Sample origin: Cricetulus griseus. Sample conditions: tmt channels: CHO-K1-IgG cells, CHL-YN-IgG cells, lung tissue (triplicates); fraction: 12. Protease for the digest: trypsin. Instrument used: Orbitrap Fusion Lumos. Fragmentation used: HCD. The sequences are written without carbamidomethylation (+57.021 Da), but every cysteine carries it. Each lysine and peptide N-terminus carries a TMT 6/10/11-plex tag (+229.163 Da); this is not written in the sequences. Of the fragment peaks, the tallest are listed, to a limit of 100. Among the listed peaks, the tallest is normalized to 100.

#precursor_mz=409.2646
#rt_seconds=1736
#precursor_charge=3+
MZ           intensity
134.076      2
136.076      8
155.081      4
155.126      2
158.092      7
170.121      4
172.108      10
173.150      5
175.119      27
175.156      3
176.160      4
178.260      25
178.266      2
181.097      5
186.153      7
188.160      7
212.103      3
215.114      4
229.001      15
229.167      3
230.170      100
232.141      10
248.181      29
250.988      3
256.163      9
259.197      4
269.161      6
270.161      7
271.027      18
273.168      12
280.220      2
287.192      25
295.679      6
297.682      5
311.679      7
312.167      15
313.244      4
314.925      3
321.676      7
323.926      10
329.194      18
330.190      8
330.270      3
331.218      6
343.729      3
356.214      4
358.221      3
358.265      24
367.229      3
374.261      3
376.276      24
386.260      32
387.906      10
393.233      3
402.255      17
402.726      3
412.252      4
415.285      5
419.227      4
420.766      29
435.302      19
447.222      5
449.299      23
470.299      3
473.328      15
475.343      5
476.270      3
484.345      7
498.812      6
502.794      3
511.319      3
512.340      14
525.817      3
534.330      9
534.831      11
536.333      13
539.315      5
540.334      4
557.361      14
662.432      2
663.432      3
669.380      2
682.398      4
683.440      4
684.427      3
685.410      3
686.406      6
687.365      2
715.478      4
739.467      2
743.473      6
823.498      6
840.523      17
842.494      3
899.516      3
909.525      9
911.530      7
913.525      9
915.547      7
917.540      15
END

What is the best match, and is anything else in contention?
#1 GVPGKPGR - 99%

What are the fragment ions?
158.09: y1-NH3, 175.12: y1, 215.11: y2-NH3, 230.17: cleaved tag, 232.14: y2, 259.20: a1, 287.19: b1, 312.17: y3-NH3, 329.19: y3, 343.73: y4(2+), 358.27: a2, 386.26: b2, 412.25: y6-NH3(2+), 420.77: y6(2+), 449.30: b5(2+), 470.30: y7(2+), 512.34: a4, 540.33: b4, 743.47: y5, 823.50: y6-NH3, 840.52: y6

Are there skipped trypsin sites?
Zero.

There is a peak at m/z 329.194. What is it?
m/z 329.194 is y3: the last 3 residues (PGR), charge 1+.

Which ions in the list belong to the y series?
y1, y2, y3, y4, y5, y6 and y7.

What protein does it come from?
Gamma-glutamylcyclotransferase (Chac2, G3HFL4), residues 41 to 48.